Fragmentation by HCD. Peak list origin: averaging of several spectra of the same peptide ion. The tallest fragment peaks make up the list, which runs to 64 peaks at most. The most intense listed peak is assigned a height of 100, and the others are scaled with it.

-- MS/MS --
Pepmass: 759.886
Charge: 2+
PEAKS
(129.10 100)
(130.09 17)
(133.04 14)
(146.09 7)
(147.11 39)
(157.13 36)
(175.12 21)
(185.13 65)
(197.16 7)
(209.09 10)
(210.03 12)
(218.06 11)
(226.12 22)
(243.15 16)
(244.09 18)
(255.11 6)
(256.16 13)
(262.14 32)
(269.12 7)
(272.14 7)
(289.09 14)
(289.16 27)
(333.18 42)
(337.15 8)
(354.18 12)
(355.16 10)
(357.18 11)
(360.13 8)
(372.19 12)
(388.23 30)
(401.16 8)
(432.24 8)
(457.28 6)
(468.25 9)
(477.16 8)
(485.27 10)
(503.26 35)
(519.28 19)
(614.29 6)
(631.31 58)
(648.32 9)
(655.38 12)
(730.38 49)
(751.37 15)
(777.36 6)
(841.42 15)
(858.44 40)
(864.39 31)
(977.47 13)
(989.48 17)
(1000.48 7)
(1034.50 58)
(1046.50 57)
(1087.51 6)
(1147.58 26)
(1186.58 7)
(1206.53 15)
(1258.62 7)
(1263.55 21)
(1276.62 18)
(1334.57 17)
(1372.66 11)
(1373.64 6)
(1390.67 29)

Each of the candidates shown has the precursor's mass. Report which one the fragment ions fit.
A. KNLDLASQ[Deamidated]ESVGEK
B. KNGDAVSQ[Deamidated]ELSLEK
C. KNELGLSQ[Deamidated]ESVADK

C - KNELGLSQ[Deamidated]ESVADK.

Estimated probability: 99%
Assignments: y1-H2O = 129.10 | y1-NH3 = 130.09 | y1 = 147.11 | b2-NH3 = 226.12 | b2 = 243.15 | int. NE = 244.09 | y2 = 262.14 | y3 = 333.18 | b3-H2O = 354.18 | b3-NH3 = 355.16 | int. NEL = 357.18 | b3 = 372.19 | y4 = 432.24 | a4 = 457.28 | b4-NH3 = 468.25 | b4 = 485.27 | y5 = 519.28 | y6 = 648.32 | b6 = 655.38 | p-NH3++ = 751.37 | y7 = 777.36 | y8 = 864.39 | y9 = 977.47 | b9 = 1000.48 | y10 = 1034.50 | y11 = 1147.58 | b11 = 1186.58 | y12-H2O = 1258.62 | y12 = 1276.62 | b13 = 1372.66 | y13-NH3 = 1373.64 | y13 = 1390.67